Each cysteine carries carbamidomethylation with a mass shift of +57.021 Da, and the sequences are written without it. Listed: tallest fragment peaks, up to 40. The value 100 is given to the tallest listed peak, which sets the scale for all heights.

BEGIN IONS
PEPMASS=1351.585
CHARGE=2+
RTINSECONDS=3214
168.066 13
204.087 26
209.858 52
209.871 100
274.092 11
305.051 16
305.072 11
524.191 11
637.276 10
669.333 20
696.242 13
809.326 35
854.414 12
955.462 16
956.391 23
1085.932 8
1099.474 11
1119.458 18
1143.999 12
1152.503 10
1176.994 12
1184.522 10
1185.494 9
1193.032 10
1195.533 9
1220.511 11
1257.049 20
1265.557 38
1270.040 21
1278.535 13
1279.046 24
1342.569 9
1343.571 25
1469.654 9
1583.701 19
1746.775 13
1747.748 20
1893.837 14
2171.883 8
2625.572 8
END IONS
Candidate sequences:
- GDPECHLFYNEQQETGGAHAQSVQ	high, 99%
Modifications: only the fixed ones | Formula: C113H164N34O42S | Backbone bonds with an ion: 13 of 23 | Species: Mus musculus | Measured neutral mass: 2701.155 Da | Stretches of unproven order: G1-D2, P3-E4, C5-H6, E11-E14, G16-A18, A20-Q21, S22-V23
Explained peaks:
669.333 → y6
854.414 → y9 +GGA
955.462 → y10 +T
1469.654 → y14
1583.701 → y15 +N
1746.775 → y16 +Y
1893.837 → y17 +F
1152.503 → y20(2+) +CHL
1265.557 → y22(2+) +PE
696.242 → b6
809.326 → b7 +L
956.391 → b8 +F
1119.458 → b9 +Y
1085.932 → b19(2+)
1185.494 → b21(2+) +AQ
1278.535 → b23(2+) +SV
1195.533 → y12-NH3
1143.999 → y20-NH3(2+)
1257.049 → y22-NH3(2+)
1176.994 → b21-NH3(2+)
1220.511 → b22-NH3(2+)
1270.040 → b23-NH3(2+)
1342.569 → p-H2O(2+)
524.191 → internal PECH
637.276 → internal PECHL
1279.046 → b23(2+) M+1

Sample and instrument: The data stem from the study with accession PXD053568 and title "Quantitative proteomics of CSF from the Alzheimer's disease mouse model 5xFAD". The sample under study is from Mus musculus. Recorded for this sample: material: cerebrospinal fluid. Cleaved with trypsin. Measured on Q Exactive HF (HCD).